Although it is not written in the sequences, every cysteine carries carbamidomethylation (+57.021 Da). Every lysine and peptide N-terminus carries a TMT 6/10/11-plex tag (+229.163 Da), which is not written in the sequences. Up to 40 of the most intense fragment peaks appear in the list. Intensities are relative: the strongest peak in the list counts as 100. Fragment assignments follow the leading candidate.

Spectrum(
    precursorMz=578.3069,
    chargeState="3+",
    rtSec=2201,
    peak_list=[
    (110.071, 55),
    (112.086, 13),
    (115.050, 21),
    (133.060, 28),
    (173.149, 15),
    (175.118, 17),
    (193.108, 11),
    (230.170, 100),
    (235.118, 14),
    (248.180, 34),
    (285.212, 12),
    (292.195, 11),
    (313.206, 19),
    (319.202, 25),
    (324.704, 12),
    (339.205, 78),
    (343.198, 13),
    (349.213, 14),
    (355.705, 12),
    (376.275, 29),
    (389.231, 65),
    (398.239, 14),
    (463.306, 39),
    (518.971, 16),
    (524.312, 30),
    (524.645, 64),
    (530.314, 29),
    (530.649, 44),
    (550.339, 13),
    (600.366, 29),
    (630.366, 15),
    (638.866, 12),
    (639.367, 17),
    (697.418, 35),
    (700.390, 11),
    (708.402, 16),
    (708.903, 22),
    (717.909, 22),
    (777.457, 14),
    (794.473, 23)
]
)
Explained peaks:
110.07	imm H
112.09	imm R-NH3
230.17	tag ion
349.21	y4^2+
376.28	y1
463.31	y2
600.37	y3
697.42	y4
794.47	y5
Sequences that fit:
* M[Oxidation]PARAS[Phospho]PPHSK - 90%
Precursor error: +5.3 ppm
Intensity explained: 32%
Backbone bonds with an ion: 5 of 10
From protein: Fibrosin-1-like protein (FBRSL1, Q9HCM7)
Measured neutral mass: 1731.899 Da
Residues whose order the peaks leave open: M1-S6

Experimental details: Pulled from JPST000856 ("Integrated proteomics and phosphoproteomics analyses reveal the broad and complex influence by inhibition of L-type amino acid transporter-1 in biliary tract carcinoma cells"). The sample was sourced from Homo sapiens. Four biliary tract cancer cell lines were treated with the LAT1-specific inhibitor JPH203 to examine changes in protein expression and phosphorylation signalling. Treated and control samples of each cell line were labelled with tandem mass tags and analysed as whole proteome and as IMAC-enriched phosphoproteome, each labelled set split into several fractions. Cells treated with JPH203 for 1 day; proteins digested, TMT-labelled, phosphopeptides enriched by immobilized metal affinity chromatography (IMAC) or whole proteome analysed; fractionated; LC-MS/MS on Q Exactive with MS2-based TMT quantitation. Recorded for this sample: strain: HuCCT1; material: biliary tract cancer cells; extract: IMAC phosphopeptide enrichment. Digestion enzyme: trypsin. Instrument for these spectra: Q Exactive.